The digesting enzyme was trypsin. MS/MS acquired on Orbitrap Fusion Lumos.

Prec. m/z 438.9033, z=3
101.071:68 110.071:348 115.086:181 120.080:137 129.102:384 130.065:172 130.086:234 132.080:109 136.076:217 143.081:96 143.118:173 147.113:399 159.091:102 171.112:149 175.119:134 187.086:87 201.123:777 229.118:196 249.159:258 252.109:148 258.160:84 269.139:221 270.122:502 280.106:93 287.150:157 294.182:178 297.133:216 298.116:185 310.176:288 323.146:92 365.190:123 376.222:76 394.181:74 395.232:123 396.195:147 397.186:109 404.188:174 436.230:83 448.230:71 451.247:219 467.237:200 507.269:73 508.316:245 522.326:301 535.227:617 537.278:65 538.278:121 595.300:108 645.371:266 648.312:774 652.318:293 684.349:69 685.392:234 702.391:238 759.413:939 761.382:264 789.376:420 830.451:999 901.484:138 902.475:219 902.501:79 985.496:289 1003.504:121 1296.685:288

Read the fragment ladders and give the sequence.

Neutral mass 1313.688 Da (precursor m/z 438.9033, 3+).

Stepping through the y ions from the C-terminus, beginning from water plus a proton (19.018):
y1 147.113: +128.095 = K
y2 294.182: +147.069 = F
y3 395.232: +101.050 = T
y4 508.316: +113.084 = L/I
y5 645.371: +137.055 = H
y6 702.391: +57.020 = G
y7 759.413: +57.022 = G
y8 830.451: +71.038 = A
y9 901.484: +71.033 = A
Subtract the last y ion from the whole peptide (MH+): 413.21 = an unread stretch

That gives <gap 413.21>AAGGHLTFK; these steps do not settle the rest. Read L as L or I.

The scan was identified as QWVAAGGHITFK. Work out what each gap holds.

The gap of 413.21 is QWV, calculated 413.206.
The whole peptide comes to 1313.688 Da, against 1313.688 measured.

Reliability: 99%
Labelled peaks: [(101.071, "a1"), (110.071, "H immonium"), (115.086, "int. AA-CO"), (120.080, "F immonium"), (129.102, "y1-H2O"), (130.086, "y1-NH3"), (143.081, "int. AA"), (143.118, "int. VA-CO"), (147.113, "y1"), (159.091, "W immonium"), (171.112, "int. VA"), (252.109, "int. GGH"), (287.150, "a2"), (294.182, "y2"), (297.133, "b2-H2O"), (298.116, "b2-NH3"), (323.146, "int. AGGH"), (365.190, "int. GGHI"), (395.232, "y3"), (397.186, "b3-NH3"), (451.247, "y9++"), (467.237, "b4-H2O"), (508.316, "y4"), (538.278, "b5-H2O"), (595.300, "b6-H2O"), (645.371, "y5"), (652.318, "b7-H2O"), (702.391, "y6"), (759.413, "y7"), (789.376, "b8-H2O"), (830.451, "y8"), (901.484, "y9"), (1003.504, "b10-H2O")]